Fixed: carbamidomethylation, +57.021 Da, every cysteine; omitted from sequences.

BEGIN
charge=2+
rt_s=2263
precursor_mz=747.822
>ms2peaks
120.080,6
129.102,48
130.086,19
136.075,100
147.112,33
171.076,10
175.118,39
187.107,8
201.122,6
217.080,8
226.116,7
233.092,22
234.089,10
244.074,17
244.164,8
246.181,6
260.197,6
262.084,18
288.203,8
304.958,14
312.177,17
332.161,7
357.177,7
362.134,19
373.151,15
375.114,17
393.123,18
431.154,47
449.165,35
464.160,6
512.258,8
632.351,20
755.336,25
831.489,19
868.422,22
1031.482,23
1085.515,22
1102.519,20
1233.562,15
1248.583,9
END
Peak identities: y1 +R = 175.118 | y2 +H = 312.177 | y4 +AE = 512.258 | y6 +QD = 755.336 | y7 +I = 868.422 | y8 +Y = 1031.482 | y9 +A = 1102.519 | y10 +M = 1233.562 | b2 +CT = 262.084 | b3 +M = 393.123 | b4 +A = 464.160 | b2-H2O = 244.074 | b3-H2O = 375.114 | a2 = 234.089 | TM internal = 233.092 | IQD internal = 357.177 | imm. Y = 136.075
Assignment: CTMAYIQDAEHR, 99%
PTMs: only the fixed ones
Elemental formula: C61H95N19O21S2
Monoisotopic mass: 1493.6391 Da
Cleavages seen: 8 of 11
From protein: Alpha-mannosidase 2 (Man2a1, P27046)
Residues: 921-932
Species: Mus musculus
Neutral mass: 1493.629 Da
Cleavage: one end was not made by the enzyme
Order not fixed by the main ion series: C1-T2, Q7-D8, A9-E10

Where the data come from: The sample material stems from Mus musculus. Sample conditions: material: male germ cells; fraction: fraction 1. enzyme=trypsin. The spectra come from Q Exactive HF, and fragmentation was by HCD.